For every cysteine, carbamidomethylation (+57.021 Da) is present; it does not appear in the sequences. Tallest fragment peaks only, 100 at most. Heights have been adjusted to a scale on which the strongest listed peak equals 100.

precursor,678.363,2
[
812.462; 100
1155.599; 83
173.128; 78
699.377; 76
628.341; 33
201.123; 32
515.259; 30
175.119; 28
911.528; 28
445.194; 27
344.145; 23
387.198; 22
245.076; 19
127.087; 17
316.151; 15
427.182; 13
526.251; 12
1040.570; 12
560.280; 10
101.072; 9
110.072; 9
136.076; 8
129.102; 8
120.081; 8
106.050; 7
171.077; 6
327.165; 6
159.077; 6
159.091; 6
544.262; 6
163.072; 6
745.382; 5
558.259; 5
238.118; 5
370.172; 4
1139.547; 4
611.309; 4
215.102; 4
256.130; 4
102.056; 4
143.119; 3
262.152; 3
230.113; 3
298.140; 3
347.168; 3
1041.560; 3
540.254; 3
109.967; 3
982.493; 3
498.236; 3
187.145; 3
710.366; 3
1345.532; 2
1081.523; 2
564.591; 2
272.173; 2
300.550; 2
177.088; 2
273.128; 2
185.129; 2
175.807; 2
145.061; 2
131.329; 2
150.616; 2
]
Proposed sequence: TVDEVIALQPDR
Certainty: weak, 50%
Competing matches: TVDEVLALQPDR (weak, 50%)
Neutral mass: 1354.711 Da
Fragment ions under the best match: 175.119 -> y1, 387.198 -> y3, 515.259 -> y4, 628.341 -> y5, 699.377 -> y6, 812.462 -> y7, 911.528 -> y8, 1040.570 -> y9, 1155.599 -> y10, 201.123 -> b2, 316.151 -> b3, 445.194 -> b4, 544.262 -> b5, 370.172 -> y3-17, 498.236 -> y4-17, 611.309 -> y5-17, 298.140 -> b3-18, 427.182 -> b4-18, 526.251 -> b5-18, 710.366 -> b7-18, 173.128 -> a2, 185.129 -> internal IA, 215.102 -> internal VD, 245.076 -> internal DE, 344.145 -> internal VDE, 101.072 -> Imm-Q, 102.056 -> Imm-E

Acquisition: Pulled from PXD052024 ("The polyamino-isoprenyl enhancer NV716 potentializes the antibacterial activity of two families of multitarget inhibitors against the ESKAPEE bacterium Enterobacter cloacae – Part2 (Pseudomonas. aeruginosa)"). Source organism: Pseudomonas aeruginosa BWHPSA046. Recorded for this sample: strain: PAO1; material: total cell lysate; extract: streptavidin enrichment of desthiobiotin-clicked proteins. enzyme=trypsin. The instrument used was Q Exactive Plus. Processing: isotope clusters collapsed and converted to charge 1; other peaks left as measured.